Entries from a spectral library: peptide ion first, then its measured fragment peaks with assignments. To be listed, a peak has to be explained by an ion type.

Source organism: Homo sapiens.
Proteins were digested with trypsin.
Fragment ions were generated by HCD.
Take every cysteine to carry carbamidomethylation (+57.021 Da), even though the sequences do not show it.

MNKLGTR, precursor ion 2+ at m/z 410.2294
BEGIN PEAKS
- {446.272, 1.000} "y4"
- {333.188, 0.770} "y3"
- {104.053, 0.627} "imm. M"
- {574.367, 0.600} "y5"
- {175.119, 0.502} "y1"
- {688.410, 0.440} "y6"
- {671.386, 0.163} "y6-NH3"
- {276.167, 0.128} "y2"
- {158.092, 0.127} "y1-NH3"
- {229.064, 0.120} "b2-NH3"
- {344.710, 0.105} "y6(2+)"
- {246.090, 0.104} "b2"
- {243.145, 0.097} "internal-NK"
- {143.118, 0.095} "internal-LG-CO"
- {336.193, 0.089} "y6-NH3(2+)"
- {429.243, 0.085} "y4-NH3"
- {279.176, 0.082} "y5-NH3(2+)"
- {357.158, 0.082} "b3-NH3"
- {259.140, 0.080} "y2-NH3"
- {112.087, 0.078} "imm. R-NH3"
- {287.686, 0.077} "y5(2+)"
- {316.162, 0.071} "y3-NH3"
- {171.113, 0.050} "internal-LG"
- {159.076, 0.049} "internal-GT"
- {557.341, 0.034} "y5-NH3"
- {470.243, 0.026} "b4-NH3"
END PEAKS
P(correct): 0.99

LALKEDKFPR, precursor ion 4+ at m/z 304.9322
BEGIN PEAKS
- {86.097, 1.000} "imm. L/I"
- {272.172, 0.377} "y2"
- {157.134, 0.330} "a2"
- {120.081, 0.322} "imm. F"
- {460.254, 0.250} "y7(2+)"
- {175.119, 0.214} "y1"
- {419.241, 0.149} "y3"
- {791.405, 0.125} "y6"
- {547.338, 0.090} "y4"
- {662.365, 0.078} "y5"
- {451.742, 0.078} "y7-NH3(2+)"
- {516.798, 0.067} "y8(2+)"
- {368.547, 0.062} "y9(3+)"
- {387.201, 0.059} "y6-H2O(2+)"
- {501.269, 0.049} "internal-KEDK"
- {344.868, 0.047} "y8(3+)"
- {185.129, 0.047} "b2"
- {255.145, 0.044} "y2-NH3"
- {373.171, 0.042} "internal-KED"
- {102.056, 0.036} "imm. E"
- {158.093, 0.026} "y1-NH3"
- {210.124, 0.026} "y3(2+)"
- {331.684, 0.025} "y5(2+)"
- {451.248, 0.025} "y7-H2O(2+)"
- {355.161, 0.023} "internal-KED-H2O"
- {242.186, 0.022} "internal-LK"
- {112.087, 0.022} "imm. R-NH3"
- {265.658, 0.018} "y4-NH3(2+)"
- {136.590, 0.018} "y2(2+)"
- {486.256, 0.018} "internal-LKED"
- {396.206, 0.016} "y6(2+)"
- {254.163, 0.010} "y2-H2O"
END PEAKS
P(correct): 0.99

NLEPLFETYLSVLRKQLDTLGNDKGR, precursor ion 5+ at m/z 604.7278
BEGIN PEAKS
- {900.499, 1.000} "y16(2+)"
- {646.321, 0.925} "y6"
- {600.669, 0.713} "y16(3+)"
- {228.132, 0.614} "b2"
- {860.450, 0.558} "y8"
- {957.039, 0.544} "y17(2+)"
- {360.233, 0.511} "y3"
- {638.360, 0.458} "y17(3+)"
- {759.402, 0.370} "y7"
- {1089.595, 0.343} "y19(2+)+i"
- {726.397, 0.338} "y19(3+)"
- {357.174, 0.321} "b3"
- {1038.566, 0.304} "y18(2+)"
- {237.121, 0.301} "internal-TY-CO"
- {277.115, 0.299} "internal-FE"
- {807.445, 0.278} "y14(2+)"
- {211.141, 0.268} "internal-PL"
- {693.051, 0.266} "y18(3+)+i"
- {1089.094, 0.156} "y19(2+)"
- {249.121, 0.151} "internal-FE-CO"
- {769.407, 0.147} "y20(3+)"
- {856.987, 0.141} "y15(2+)"
- {692.716, 0.130} "y18(3+)"
- {211.106, 0.128} "b2-NH3"
- {215.137, 0.111} "internal-TL"
- {818.429, 0.107} "y21(3+)"
- {265.115, 0.093} "internal-TY"
- {213.086, 0.079} "internal-ET-H2O"
- {231.093, 0.076} "internal-ET"
END PEAKS
P(correct): 0.99